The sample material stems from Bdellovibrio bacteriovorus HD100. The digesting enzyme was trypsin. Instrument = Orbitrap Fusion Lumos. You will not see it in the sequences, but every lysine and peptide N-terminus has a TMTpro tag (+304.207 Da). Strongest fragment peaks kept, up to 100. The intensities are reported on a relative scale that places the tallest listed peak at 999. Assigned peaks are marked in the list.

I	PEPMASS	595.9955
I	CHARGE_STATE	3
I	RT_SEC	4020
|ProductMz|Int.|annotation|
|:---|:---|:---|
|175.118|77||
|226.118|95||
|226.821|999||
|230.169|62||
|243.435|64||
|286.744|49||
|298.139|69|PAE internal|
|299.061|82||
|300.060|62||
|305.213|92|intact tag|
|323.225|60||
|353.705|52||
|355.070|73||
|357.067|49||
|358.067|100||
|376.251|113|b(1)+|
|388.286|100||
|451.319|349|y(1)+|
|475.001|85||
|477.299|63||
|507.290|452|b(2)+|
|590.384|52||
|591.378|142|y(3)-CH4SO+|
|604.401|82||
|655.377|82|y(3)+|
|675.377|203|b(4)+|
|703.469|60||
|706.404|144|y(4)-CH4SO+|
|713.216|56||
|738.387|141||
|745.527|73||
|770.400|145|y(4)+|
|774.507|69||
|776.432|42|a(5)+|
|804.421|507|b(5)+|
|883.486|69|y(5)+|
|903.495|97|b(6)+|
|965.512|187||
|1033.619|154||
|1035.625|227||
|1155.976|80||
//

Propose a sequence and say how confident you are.
1. AMPAEVLDGM[Oxidation]K: firm

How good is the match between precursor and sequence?
The calculated value is m/z 595.9960, and the resulting error is -0.8 ppm.

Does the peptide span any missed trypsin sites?
The peptide contains none.